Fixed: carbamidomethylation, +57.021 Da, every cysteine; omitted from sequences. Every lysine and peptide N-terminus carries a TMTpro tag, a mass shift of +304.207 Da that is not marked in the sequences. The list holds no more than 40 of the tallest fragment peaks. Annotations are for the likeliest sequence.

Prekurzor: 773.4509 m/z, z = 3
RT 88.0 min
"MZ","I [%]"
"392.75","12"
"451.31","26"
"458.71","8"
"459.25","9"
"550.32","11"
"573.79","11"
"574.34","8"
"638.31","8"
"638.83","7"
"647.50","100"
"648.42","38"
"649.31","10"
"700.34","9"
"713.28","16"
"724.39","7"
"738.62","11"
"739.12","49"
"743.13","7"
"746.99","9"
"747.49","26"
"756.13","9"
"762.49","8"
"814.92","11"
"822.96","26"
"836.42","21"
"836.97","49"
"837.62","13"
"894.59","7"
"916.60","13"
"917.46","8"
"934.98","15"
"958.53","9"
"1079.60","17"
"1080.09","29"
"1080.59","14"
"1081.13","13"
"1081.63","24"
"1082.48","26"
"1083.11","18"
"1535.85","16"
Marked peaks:
mz,ion
392.75,y4^2
451.31,y1
550.32,y2
573.79,b9-H2O^2
638.31,b10-H2O^2
647.50,y3
648.42,y3 13C
836.42,b13^2
894.59,y5-H2O
916.60,b7
917.46,b7 13C
934.98,b15^2
958.53,y15^2
Proposed peptide: VEAGLAAFTELQHPVK
Estimated confidence: probable, 90%
Elemental formula: C94[13C]14H174N22[15N]4O29
Error: +0.8 ppm
Matched intensity: 38%
Cleavages seen: 6 of 15
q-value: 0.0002
Source protein: ThiJ/PfpI family protein (KY5_0470, A0A291Q1V6)
Residues the ladder does not order: E2-A7, F8-Q12

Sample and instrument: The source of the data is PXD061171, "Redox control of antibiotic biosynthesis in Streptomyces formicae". Organism(s): Streptomyces formicae. Sample conditions: material: whole-cell biomass; medium: SFM agar; time: 5 days growth. Digestion enzyme: trypsin. Fragmentation was carried out by CID, with Orbitrap Eclipse as the instrument. The fragment scans are low resolution (about ±0.5 m/z).